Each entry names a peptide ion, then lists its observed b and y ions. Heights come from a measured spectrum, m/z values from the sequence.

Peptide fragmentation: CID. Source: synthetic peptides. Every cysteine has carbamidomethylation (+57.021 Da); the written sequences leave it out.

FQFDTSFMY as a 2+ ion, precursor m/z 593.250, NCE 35
    182.081 30 "y1"
    276.134 6 "b2"
    313.122 31 "y2"
    423.203 12 "b3"
    460.190 21 "y3"
    538.230 10 "b4"
    547.222 57 "y4"
    639.277 28 "b5"
    648.270 7 "y5"
    726.309 17 "b6"
    763.297 3 "y6"
    873.378 46 "b7"
    910.365 3 "y7"
    1004.418 100 "b8"
    1038.424 1 "y8"

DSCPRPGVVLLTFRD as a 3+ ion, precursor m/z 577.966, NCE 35
    203.066 1 "b2"
    219.111 4 "y3^2"
    290.146 4 "y2"
    308.629 1 "b5^2"
    326.177 6 "y5^2"
    357.155 2 "b6^2"
    363.097 3 "b3"
    382.719 7 "y6^2"
    432.253 8 "y7^2"
    435.200 7 "b8^2"
    437.214 32 "y3"
    460.150 6 "b4"
    484.735 30 "b9^2"
    510.298 6 "y9^2"
    538.262 69 "y4"
    541.277 100 "b10^2"
    597.819 44 "b11^2"
    616.251 7 "b5"
    636.875 6 "y11^2"
    648.342 55 "b12^2"
    651.346 39 "y5"
    685.401 36 "y12^2"
    713.304 7 "b6"
    721.877 10 "b13^2"
    764.430 20 "y6"
    765.417 24 "y13^2"
    770.325 3 "b7"
    799.927 37 "b14^2"
    808.932 4 "y14^2"
    863.499 1 "y7"
    869.393 6 "b8"
    968.462 11 "b9"
    1081.546 4 "b10"
    1116.641 1 "y10"
    1194.630 1 "b11"

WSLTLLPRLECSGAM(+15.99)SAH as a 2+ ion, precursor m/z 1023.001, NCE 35
    314.146 4 "y3"
    387.203 3 "b3"
    461.181 5 "y4"
    483.176 4 "y9^2"
    488.250 7 "b4"
    532.218 3 "y5"
    539.718 5 "y10^2"
    589.240 6 "y6"
    601.334 11 "b5"
    605.353 4 "b10^2"
    666.295 18 "y12^2"
    676.272 9 "y7"
    685.368 7 "b11^2"
    714.419 16 "b6"
    722.837 18 "y13^2"
    757.395 10 "b13^2"
    779.379 22 "y14^2"
    811.471 10 "b7"
    829.903 22 "y15^2"
    836.303 24 "y8"
    866.431 19 "b15^2"
    886.445 27 "y16^2"
    945.466 21 "b17^2"
    965.345 20 "y9"
    967.572 33 "b8"
    1078.429 10 "y10"
    1080.656 12 "b9"
    1209.699 32 "b10"
    1234.530 7 "y11"
    1331.583 100 "y12"
    1369.730 15 "b11"
    1444.667 28 "y13"
    1456.762 10 "b12"
    1513.783 5 "b13"
    1557.751 8 "y14"
    1584.820 17 "b14"
    1658.799 2 "y15"
    1731.856 12 "b15"
    1771.883 1 "y16"
    1818.888 7 "b16"
    1889.925 63 "b17"

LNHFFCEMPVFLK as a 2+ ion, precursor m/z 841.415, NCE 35
    260.197 4 "y2"
    365.193 8 "b3"
    407.265 13 "y3"
    410.184 2 "b6^2"
    432.238 2 "y7^2"
    506.334 3 "y4"
    512.254 9 "y8^2"
    512.262 9 "b4"
    540.226 2 "b8^2"
    603.386 25 "y5"
    638.286 8 "b10^2"
    659.322 21 "y10^2"
    659.330 21 "b5"
    727.852 100 "y11^2"
    734.427 19 "y6"
    768.362 7 "b12^2"
    819.361 16 "b6"
    863.470 8 "y7"
    948.403 10 "b7"
    1023.500 32 "y8"
    1079.444 20 "b8"
    1170.569 62 "y9"
    1176.496 2 "b9"
    1275.565 12 "b10"
    1317.637 40 "y10"
    1422.633 11 "b11"
    1454.696 3 "y11"
    1535.717 7 "b12"